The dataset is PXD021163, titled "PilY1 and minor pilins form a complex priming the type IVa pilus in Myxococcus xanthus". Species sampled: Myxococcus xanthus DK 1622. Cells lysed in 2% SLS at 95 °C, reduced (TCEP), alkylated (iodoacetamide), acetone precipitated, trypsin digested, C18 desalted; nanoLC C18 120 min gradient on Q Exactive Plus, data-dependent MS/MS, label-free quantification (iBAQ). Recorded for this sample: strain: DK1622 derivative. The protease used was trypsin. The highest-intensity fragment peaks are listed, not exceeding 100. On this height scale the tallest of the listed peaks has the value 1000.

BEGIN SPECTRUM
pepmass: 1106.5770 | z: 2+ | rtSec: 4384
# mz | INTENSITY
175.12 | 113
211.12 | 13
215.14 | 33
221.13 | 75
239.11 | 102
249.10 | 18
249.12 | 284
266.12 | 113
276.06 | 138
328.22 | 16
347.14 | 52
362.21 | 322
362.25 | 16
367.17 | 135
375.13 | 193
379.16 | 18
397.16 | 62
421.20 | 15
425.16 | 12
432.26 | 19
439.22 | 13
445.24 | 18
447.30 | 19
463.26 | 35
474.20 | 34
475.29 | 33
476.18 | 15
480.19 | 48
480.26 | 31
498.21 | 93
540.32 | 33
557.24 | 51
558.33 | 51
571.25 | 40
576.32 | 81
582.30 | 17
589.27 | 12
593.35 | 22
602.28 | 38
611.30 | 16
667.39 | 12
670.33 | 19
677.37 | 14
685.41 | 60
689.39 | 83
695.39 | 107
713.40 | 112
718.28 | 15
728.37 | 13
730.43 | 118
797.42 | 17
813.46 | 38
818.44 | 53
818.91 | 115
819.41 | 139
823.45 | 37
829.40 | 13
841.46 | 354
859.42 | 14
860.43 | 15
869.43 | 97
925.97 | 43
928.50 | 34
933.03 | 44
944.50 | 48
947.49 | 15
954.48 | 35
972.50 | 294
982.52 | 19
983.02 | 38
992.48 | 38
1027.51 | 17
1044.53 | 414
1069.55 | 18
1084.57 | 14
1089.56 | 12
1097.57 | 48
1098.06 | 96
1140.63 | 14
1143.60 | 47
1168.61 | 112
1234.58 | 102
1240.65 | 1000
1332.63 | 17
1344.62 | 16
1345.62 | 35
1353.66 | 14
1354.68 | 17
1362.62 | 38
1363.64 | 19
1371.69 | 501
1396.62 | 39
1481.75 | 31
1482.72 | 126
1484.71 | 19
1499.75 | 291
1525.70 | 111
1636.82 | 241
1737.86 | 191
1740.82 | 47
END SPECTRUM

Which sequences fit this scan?
1) TFLITHQMPVPEELGSGTVR (secure)

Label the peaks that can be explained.
175.12: y1, 211.12: int TH-CO, 215.14: int IT, 221.13: a2, 239.11: int TH, 249.12: b2, 266.12: int HQ, 328.22: int LIT, 362.21: b3, 367.17: int THQ, 397.16: int HQM, 432.26: y4, 447.30: a4, 475.29: b4, 480.26: int ITHQ, 498.21: int THQM, 558.33: b5-H2O, 685.41: a6, 689.39: y7, 695.39: b6-H2O, 713.40: b6, 813.46: a7, 818.44: y8, 823.45: b7-H2O, 841.46: b7, 860.43: y16-H2O++, 869.43: y16++, 925.97: y17++, 944.50: a8, 954.48: b8-H2O, 972.50: b8, 982.52: y18++, 983.02: y18++ iso1, 1027.51: y10-NH3, 1044.53: y10, 1069.55: b9, 1097.57: prec-H2O++, 1098.06: prec-NH3++, 1140.63: a10, 1143.60: y11, 1168.61: b10, 1240.65: y12, 1354.68: y13-NH3, 1371.69: y13, 1481.75: y14-H2O, 1482.72: y14-NH3, 1499.75: y14, 1737.86: y16
Likely also present: C(+57.02)DVVTLYQGGQYNLYEYK [z=2] - 276.06: b2, 375.13: b3, 439.22: y3, 474.20: b4, 602.28: y4, 829.40: y6, 992.48: y7, 1234.58: y10, 1525.70: y12